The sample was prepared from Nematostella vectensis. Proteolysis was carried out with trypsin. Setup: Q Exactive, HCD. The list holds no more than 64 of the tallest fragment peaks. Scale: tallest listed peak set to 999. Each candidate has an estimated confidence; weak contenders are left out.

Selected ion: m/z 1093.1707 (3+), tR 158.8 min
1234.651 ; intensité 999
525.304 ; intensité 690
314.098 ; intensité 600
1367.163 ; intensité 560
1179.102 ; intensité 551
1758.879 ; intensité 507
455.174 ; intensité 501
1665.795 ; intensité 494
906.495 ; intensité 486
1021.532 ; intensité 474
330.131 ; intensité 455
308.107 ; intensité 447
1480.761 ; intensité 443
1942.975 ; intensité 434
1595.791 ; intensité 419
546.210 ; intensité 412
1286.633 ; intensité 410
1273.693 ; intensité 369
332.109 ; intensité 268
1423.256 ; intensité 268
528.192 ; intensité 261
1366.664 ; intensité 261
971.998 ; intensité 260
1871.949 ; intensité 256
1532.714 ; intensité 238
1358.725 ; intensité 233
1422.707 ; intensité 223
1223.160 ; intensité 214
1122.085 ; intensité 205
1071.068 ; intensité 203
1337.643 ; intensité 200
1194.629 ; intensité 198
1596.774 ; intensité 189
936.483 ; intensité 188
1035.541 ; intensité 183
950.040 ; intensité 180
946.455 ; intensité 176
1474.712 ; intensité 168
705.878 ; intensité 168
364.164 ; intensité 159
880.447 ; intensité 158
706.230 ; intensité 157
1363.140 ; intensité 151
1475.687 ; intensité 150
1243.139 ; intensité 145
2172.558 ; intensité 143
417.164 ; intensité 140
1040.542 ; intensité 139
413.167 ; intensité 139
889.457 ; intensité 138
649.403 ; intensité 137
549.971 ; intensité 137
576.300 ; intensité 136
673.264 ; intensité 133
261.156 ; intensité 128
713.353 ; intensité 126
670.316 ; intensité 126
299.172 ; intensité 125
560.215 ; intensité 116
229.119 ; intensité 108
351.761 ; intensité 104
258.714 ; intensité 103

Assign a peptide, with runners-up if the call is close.
DVDSEC(+57.02)SQDTVVALYDFVAQEAGELNFKK (90%)

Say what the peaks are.
1234.651 is y11 | 314.098 is int(DSE-H2O) | 1367.163 is y24^2 isotope | 1179.102 is y21^2 | 1758.879 is y15 | 906.495 is y8 | 1021.532 is y18^2 | 330.131 is b3 | 1480.761 is y13 | 1942.975 is y17 | 1595.791 is y14 | 546.210 is b5 | 1286.633 is y23^2 | 332.109 is int(DSE) | 528.192 is b5-H2O | 1366.664 is y24^2 | 971.998 is y17^2 | 1871.949 is y16 | 1071.068 is y19^2 | 936.483 is y16^2 | 1035.541 is y9 | 1474.712 is y26^2 | 706.230 is b6 | 1243.139 is y22^2 | 417.164 is b4 | 649.403 is y5 | 299.172 is int(VAQ)

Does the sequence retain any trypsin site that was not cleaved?
Cleavage did not occur after K28; the total is 1.

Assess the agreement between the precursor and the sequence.
The theoretical m/z is 1093.1784, which gives an error of -7.0 ppm.